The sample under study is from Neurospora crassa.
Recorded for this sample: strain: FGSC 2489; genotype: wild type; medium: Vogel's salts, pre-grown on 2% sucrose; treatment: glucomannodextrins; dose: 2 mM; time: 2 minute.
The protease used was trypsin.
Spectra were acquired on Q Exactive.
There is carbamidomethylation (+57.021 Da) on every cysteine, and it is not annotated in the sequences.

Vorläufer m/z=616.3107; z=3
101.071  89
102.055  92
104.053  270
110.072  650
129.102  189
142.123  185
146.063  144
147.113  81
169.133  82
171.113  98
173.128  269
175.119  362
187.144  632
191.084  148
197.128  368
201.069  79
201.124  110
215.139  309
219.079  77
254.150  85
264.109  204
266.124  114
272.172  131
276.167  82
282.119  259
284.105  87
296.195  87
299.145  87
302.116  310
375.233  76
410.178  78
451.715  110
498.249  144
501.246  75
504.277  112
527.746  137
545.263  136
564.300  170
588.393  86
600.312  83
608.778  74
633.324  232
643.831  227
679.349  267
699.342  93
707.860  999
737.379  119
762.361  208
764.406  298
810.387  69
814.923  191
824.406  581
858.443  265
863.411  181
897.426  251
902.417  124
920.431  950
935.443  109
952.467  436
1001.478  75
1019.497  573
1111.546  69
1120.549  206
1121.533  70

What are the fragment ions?
175.119 [y1 +R]; 272.172 [y2 +P]; 600.312 [y11^2]; 643.831 [y12^2 +S]; 679.349 [y13^2 +A]; 707.860 [y14^2 +G]; 764.406 [y15^2 +L]; 814.923 [y16^2 +T]; 858.443 [y17^2 +S]; 219.079 [b2 +MS]; 810.387 [y7-17]; 897.426 [y8-17]; 1111.546 [y10-17]; 699.342 [y14-17^2]; 201.069 [b2-18]; 302.116 [b3-18]; 191.084 [a2]; 104.053 [Imm-M]

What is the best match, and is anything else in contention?
MSTLGASATISGNNNRPR [0.99]

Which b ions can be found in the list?
b2.

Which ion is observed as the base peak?
Assignment for m/z 707.860: y14^2, i.e. the last 14 residues (GASATISGNNNRPR), charge 2+.